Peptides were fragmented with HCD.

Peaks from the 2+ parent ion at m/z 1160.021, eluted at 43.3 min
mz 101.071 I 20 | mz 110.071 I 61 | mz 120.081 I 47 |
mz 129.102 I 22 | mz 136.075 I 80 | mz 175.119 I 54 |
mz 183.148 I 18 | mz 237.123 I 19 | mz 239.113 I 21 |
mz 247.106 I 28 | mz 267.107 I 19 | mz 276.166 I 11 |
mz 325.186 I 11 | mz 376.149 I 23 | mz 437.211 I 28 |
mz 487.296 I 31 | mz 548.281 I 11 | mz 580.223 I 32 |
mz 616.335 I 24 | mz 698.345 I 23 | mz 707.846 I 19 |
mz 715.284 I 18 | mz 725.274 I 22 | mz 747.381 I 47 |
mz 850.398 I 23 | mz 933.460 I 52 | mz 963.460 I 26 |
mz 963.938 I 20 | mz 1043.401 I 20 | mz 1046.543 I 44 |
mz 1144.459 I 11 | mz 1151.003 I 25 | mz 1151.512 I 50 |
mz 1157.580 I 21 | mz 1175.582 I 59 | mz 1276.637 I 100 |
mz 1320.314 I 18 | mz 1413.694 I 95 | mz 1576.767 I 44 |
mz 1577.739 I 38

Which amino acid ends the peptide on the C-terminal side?
Arginine (R).

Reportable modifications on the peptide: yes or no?
The answer is no.

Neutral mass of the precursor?
2318.027 Da, calculated as (m/z − 1.00728) × 2.

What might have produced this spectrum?
YTEADYYHTELWMEQALR, 99%

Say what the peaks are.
{"101.07": "imm Q", "110.07": "imm H", "136.08": "imm Y", "175.12": "y_1", "237.12": "a_2", "239.11": "int(HT)", "247.11": "b_2-18", "376.15": "b_3-18", "487.30": "y_4", "580.22": "b_5", "616.34": "y_5", "698.35": "y_11-18^2+", "725.27": "b_6-18", "747.38": "y_6", "933.46": "y_7", "963.46": "y_15^2+", "1043.40": "b_8", "1046.54": "y_8", "1144.46": "b_9", "1151.00": "precursor-18^2+", "1151.51": "precursor-17^2+", "1157.58": "y_9-18", "1175.58": "y_9", "1276.64": "y_10", "1413.69": "y_11", "1576.77": "y_12"}

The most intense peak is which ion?
You are looking at y_10 at m/z 1276.637, which corresponds to the last 10 residues (TELWMEQALR), charge 1+.